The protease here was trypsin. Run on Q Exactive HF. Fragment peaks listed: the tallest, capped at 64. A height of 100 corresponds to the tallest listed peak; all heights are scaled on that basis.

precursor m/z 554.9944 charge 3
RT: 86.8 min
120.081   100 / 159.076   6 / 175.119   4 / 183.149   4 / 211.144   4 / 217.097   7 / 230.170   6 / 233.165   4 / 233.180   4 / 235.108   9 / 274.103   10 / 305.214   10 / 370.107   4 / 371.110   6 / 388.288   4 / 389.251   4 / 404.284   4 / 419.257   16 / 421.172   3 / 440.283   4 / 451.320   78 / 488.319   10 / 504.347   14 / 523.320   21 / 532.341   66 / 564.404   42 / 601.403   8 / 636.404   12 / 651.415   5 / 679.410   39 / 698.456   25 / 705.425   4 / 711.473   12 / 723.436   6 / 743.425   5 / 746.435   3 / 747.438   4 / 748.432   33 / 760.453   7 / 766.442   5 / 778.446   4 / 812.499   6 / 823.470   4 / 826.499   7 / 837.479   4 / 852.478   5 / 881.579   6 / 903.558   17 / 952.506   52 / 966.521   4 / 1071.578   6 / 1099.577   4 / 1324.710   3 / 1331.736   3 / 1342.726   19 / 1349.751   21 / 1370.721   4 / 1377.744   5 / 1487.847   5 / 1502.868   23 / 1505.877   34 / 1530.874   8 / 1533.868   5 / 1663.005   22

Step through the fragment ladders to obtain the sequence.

With a charge of 3+, the precursor at m/z 554.9944 amounts to 1661.961 Da as a neutral molecule.

y series, read from the C-terminus, beginning at water plus a proton (19.018):
y1 451.320: +432.302 = K(+304.21)
y2 564.404: +113.084 = L/I
y3 711.473: +147.069 = F
y4 826.499: +115.026 = D
Last y ion to MH+: 836.47 = a stretch that the mass alone does not identify

Stepping through the b ions from the N-terminus, beginning from a proton (1.007):
b(n) 419.257: +418.250 = a mass that would fit N, or G + G, after taking off the terminal +304.21
b(n) 532.341: +113.084 = L/I
b(n) 679.410: +147.069 = F
b(n) 766.442: +87.032 = S
b(n) 837.479: +71.037 = A
b(n) 952.506: +115.027 = D
b(n) 1099.577: +147.071 = F
The last b ion falls 545.38 short of MH+ minus water, which corresponds to tentatively K(+304.21) + L/I, order unknown

So far the sequence reads [418.250 Da]LFSADFLK(tmtpro), with masses in place of the unread parts. Any L could be I.

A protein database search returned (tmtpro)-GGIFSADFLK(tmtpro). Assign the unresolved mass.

418.250 = (tmtpro)-GG (calculated 418.250)
The whole peptide comes to 1661.964 Da, against 1661.961 measured.

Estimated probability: 99%
Identified fragments:
y1: 451.320
y2: 564.404
y3: 711.473
y4: 826.499
b2: 419.257
b3: 532.341
b4: 679.410
b5: 766.442
b6: 837.479
b7: 952.506
b8: 1099.577
b5-H2O: 748.432
a3: 504.347
a4: 651.415
a8: 1071.578
SA internal: 159.076
FS-H2O internal: 217.097
FS internal: 235.108
SAD internal: 274.103
FSAD internal: 421.172
imm F: 120.081
whole tag: 305.214